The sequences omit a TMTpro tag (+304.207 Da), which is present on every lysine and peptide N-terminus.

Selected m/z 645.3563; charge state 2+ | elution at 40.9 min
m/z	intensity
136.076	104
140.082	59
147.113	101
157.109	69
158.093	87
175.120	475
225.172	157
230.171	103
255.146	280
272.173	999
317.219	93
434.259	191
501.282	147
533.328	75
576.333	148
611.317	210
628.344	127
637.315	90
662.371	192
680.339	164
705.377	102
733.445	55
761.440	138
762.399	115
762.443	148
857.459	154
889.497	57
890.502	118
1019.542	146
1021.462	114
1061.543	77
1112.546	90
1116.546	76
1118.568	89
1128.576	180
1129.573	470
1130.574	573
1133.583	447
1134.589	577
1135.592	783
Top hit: EVEVQEPR
Assignment confidence: 99%
Close rivals: none found
PTMs: only the fixed ones
Formula: C49[13C]7H93N13[15N]2O19
Theoretical neutral mass: 1288.6948 Da
Intensity explained: 35%
Bonds covered: 7 of 7
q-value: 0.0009
Measured neutral mass: 1288.698 Da
Order taken from the database: none
Fragment ions: 157.109 y1-H2O, 158.093 y1-NH3, 175.120 y1, 255.146 y2-NH3, 272.173 y2, 434.259 b1, 533.328 b2, 611.317 y5-NH3, 628.344 y5, 662.371 b3, 733.445 a4, 761.440 b4, 889.497 b5

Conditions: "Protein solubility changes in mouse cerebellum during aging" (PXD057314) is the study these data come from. Organism: Mus musculus. Conditions of this sample: run type: fraction series; material: cerebellum; fraction: 20. Protease used: trypsin. Mass spectrometer Orbitrap Exploris 480, fragmentation HCD.